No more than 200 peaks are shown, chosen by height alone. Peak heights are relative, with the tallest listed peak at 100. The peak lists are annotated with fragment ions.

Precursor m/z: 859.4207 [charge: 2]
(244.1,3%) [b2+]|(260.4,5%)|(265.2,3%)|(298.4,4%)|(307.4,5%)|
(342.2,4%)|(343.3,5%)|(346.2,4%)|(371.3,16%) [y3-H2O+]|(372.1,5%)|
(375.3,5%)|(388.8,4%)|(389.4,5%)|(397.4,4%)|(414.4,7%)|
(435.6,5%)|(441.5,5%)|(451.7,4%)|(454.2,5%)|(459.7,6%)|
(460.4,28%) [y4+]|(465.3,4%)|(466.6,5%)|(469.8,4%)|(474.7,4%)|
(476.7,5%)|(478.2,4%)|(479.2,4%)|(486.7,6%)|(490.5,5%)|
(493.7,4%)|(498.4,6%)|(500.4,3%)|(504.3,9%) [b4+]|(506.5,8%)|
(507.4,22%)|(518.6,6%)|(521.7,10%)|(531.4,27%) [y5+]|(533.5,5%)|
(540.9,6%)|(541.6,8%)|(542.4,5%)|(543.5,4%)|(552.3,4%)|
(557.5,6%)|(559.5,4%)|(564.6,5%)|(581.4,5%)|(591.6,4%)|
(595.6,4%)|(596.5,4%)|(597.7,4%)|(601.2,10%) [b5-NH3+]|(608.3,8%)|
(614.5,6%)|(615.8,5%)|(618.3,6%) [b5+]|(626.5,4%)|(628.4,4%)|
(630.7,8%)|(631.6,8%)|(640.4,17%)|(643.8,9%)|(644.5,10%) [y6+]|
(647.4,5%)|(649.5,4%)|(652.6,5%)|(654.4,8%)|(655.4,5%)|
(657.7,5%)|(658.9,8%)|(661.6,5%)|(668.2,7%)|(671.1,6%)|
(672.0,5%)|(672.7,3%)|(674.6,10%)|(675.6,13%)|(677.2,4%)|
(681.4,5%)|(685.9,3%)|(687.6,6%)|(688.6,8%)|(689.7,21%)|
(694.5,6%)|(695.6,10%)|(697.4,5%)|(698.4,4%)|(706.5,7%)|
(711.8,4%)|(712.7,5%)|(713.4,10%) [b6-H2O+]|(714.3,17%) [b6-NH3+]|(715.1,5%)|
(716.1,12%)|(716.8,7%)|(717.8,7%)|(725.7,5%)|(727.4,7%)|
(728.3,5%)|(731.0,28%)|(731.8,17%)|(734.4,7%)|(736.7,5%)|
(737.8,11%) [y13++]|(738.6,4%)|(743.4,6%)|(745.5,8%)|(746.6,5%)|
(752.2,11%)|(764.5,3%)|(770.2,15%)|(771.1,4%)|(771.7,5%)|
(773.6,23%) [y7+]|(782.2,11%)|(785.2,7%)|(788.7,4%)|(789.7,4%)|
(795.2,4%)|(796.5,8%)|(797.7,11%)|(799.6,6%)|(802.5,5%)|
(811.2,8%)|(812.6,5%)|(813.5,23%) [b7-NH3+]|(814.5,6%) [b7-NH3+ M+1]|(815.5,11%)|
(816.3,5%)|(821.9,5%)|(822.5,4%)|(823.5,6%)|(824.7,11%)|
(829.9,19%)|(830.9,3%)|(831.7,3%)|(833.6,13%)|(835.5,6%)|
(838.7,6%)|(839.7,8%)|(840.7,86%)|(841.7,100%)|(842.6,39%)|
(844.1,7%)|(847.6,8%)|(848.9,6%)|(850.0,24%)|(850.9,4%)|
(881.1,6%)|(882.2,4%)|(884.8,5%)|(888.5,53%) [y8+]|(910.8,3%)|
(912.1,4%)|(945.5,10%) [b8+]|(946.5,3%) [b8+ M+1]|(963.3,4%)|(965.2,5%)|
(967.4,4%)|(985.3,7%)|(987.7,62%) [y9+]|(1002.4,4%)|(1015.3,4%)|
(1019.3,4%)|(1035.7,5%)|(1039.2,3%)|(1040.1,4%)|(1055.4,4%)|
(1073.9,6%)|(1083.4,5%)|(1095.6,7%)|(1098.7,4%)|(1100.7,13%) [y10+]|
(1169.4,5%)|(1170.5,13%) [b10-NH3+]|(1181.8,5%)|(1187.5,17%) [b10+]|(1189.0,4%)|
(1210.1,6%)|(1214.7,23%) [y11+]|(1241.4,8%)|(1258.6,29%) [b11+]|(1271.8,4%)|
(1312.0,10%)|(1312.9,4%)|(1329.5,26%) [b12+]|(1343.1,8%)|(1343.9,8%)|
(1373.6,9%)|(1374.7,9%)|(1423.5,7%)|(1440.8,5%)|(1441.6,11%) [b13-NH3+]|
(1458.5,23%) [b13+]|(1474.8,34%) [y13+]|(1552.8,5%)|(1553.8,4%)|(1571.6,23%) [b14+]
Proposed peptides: {"NEMENLVDEIAAEIK": "99%"}
Calculated monoisotopic mass: 1716.8240 Da
Share of listed intensity explained: 29%
Bond coverage: 12 of 14
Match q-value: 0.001
Precursor neutral mass: 1716.827 Da
Order not shown by the fragments: N1-E2, M3-E4

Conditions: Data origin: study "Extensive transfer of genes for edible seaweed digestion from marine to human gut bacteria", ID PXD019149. Species: Bacteroides thetaiotaomicron. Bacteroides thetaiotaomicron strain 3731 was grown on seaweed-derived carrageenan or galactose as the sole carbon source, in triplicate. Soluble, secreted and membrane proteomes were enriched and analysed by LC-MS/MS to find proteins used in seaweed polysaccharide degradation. Cells harvested in mid-exponential phase; soluble proteome by sonication, then SDS-PAGE with 10 gel slices and trypsin digestion; nano-UPLC C18 reversed-phase on LTQ-Orbitrap. Conditions of this sample: strain: 3731. The peptides come from proteins digested with trypsin. The instrument in this experiment was LTQ Orbitrap Classic. Fragment m/z values are accurate only to about 0.5.